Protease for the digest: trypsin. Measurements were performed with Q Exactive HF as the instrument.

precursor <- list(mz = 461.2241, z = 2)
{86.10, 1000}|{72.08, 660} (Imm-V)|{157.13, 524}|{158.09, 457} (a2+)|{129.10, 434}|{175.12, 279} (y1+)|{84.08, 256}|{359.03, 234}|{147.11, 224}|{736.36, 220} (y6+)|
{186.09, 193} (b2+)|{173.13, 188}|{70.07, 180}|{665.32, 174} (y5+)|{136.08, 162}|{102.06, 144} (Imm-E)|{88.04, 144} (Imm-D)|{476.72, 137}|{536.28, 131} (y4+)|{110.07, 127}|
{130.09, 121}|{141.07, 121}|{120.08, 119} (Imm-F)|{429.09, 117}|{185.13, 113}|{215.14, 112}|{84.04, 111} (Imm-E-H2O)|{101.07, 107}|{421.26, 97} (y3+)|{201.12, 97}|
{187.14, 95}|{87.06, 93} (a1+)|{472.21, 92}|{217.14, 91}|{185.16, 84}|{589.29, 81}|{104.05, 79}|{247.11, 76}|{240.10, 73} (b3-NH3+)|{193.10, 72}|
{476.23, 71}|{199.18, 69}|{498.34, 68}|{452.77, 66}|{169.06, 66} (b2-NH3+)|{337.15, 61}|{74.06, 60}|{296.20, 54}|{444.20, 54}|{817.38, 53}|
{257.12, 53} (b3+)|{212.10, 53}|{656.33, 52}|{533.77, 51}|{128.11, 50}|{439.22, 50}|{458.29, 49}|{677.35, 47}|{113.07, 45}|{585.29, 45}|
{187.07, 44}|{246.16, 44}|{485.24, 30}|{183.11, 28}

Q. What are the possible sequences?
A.
1. NAAEDFVR (confidence 0.99)

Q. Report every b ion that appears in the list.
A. b2 and b3.

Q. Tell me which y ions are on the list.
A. y1, y3, y4, y5 and y6.

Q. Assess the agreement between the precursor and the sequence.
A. The deviation from the calculated m/z of 461.2249 is -1.7 ppm.

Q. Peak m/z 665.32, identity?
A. mz=665.32; ion=y5+; description=the last 5 residues (EDFVR), charge 1+